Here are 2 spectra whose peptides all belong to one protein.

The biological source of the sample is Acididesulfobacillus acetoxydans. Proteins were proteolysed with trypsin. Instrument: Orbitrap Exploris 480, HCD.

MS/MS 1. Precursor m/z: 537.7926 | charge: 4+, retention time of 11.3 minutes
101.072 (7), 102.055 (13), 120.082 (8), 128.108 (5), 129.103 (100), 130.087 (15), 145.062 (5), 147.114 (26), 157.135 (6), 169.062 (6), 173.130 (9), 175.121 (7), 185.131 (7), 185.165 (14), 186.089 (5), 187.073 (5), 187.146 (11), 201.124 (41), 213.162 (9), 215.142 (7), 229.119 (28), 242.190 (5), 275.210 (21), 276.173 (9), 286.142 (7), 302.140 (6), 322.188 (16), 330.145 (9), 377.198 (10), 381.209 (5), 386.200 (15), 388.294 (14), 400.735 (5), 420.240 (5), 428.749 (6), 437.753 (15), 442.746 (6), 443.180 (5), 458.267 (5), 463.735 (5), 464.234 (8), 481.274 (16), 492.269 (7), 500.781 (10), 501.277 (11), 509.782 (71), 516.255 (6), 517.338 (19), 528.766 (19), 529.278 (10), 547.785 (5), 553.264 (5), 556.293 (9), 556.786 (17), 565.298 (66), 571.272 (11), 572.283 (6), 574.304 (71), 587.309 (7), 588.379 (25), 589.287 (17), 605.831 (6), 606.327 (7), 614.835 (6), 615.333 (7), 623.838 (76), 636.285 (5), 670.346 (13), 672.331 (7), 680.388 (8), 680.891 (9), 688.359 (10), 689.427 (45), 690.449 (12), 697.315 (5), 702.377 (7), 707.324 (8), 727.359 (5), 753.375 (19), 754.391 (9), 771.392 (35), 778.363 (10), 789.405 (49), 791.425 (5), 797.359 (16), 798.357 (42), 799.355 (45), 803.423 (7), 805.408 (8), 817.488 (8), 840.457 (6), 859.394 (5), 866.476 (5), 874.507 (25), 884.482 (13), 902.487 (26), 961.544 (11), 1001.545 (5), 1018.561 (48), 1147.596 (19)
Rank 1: VTKEETTIVEGSGQTAEIKK [0.99]
Identified fragments: imm. Q = 101.072, imm. E = 102.055, y1-H2O+ = 129.103, y1-NH3+ = 130.087, int. GS = 145.062, y1+ = 147.114, int. EG-H2O = 169.062, a2+ = 173.130, int. IV-CO = 185.165, int. GQ = 186.089, int. EG = 187.073, int. TI-CO = 187.146, b2+ = 201.124, int. IV = 213.162, int. TI = 215.142, int. VE = 229.119, int. IK = 242.190, y2+ = 275.210, int. VEG = 286.142, int. GSGQ = 330.145, b7-H2O++ = 386.200, y3+ = 388.294, y7-NH3++ = 400.735, y8-H2O++ = 428.749, y8++ = 437.753, b8-H2O++ = 442.746, b4+ = 458.267, y9++ = 481.274, b9-H2O++ = 492.269, y10-H2O++ = 500.781, b9++ = 501.277, y10++ = 509.782, y4+ = 517.338, y11-H2O++ = 565.298, y11++ = 574.304, b5+ = 587.309, y5+ = 588.379, y12-H2O++ = 614.835, y12-NH3++ = 615.333, y12++ = 623.838, b6-H2O+ = 670.346, y13++ = 680.388, y13++ isotope = 680.891, b6+ = 688.359, y6+ = 689.427, b7-H2O+ = 771.392, b7+ = 789.405, y7+ = 817.488, y8+ = 874.507, b8-H2O+ = 884.482, b8+ = 902.487, y9+ = 961.544, b9+ = 1001.545, y10+ = 1018.561, y11+ = 1147.596

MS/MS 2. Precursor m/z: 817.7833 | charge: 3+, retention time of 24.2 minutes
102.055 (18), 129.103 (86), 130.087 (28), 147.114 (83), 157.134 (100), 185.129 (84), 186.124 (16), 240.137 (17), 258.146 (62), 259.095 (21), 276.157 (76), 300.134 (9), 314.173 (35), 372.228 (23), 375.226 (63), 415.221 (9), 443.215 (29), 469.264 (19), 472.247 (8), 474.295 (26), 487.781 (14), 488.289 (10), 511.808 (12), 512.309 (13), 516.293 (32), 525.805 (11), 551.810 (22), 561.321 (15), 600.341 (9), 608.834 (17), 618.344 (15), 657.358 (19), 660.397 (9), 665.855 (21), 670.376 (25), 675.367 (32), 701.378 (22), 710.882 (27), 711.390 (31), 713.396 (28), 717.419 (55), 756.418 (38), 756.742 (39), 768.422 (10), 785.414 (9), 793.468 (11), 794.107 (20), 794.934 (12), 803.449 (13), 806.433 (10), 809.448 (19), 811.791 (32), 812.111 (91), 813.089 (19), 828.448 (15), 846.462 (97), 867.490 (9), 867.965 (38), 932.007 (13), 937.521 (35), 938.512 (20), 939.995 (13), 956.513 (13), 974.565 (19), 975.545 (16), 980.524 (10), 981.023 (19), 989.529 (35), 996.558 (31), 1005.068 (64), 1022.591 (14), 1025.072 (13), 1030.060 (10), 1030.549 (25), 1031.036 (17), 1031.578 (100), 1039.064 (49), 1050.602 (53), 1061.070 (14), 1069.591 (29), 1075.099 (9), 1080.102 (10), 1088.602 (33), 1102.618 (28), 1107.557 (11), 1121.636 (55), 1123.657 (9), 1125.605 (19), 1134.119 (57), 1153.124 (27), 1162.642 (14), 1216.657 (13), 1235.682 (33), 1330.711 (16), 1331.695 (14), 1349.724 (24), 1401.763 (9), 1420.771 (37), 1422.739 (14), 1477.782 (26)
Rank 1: ALEEPLRQIANNAGKEGSVVVEK [0.99]
Identified fragments: imm. E = 102.055, y1-H2O+ = 129.103, y1-NH3+ = 130.087, y1+ = 147.114, a2+ = 157.134, b2+ = 185.129, int. GK = 186.124, y2-H2O+ = 258.146, int. EE = 259.095, y2+ = 276.157, int. ANN = 300.134, b3+ = 314.173, y3+ = 375.226, y8-NH3++ = 415.221, b4+ = 443.215, b8++ = 469.264, y4+ = 474.295, y9++ = 487.781, y10++ = 516.293, b9++ = 525.805, y11++ = 551.810, b10++ = 561.321, y12++ = 608.834, b11++ = 618.344, y6+ = 660.397, y13++ = 665.855, b12++ = 675.367, y14++ = 701.378, b13++ = 710.882, b13++ isotope = 711.390, y20+++ = 713.396, y7+ = 717.419, y22+++ = 794.107, b15-NH3++ = 794.934, b15++ = 803.449, b7+ = 809.448, prec-NH3+++ = 812.111, y8-H2O+ = 828.448, y8+ = 846.462, b16++ = 867.965, b8+ = 937.521, b18++ = 939.995, y9+ = 974.565, b19-H2O++ = 980.524, b19-NH3++ = 981.023, b19++ = 989.529, y19-NH3++ = 996.558, y19++ = 1005.068, b20-H2O++ = 1030.060, b20-NH3++ = 1030.549, y10+ = 1031.578, b20++ = 1039.064, b9+ = 1050.602, y20-NH3++ = 1061.070, y20++ = 1069.591, b21++ = 1088.602, y11+ = 1102.618, b10+ = 1121.636, y21-NH3++ = 1125.605, y21++ = 1134.119, b22++ = 1153.124, y12+ = 1216.657, b11+ = 1235.682, y13+ = 1330.711, b12+ = 1349.724, b13+ = 1420.771, b14+ = 1477.782

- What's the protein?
  Chaperonin GroEL (groEL, A0A8S0XW11).

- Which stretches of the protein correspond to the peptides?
  VTKEETTIVEGSGQTAEIKK (323-342), ALEEPLRQIANNAGKEGSVVVEK (443-465).

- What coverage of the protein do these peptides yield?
  43 of 546 residues (8%).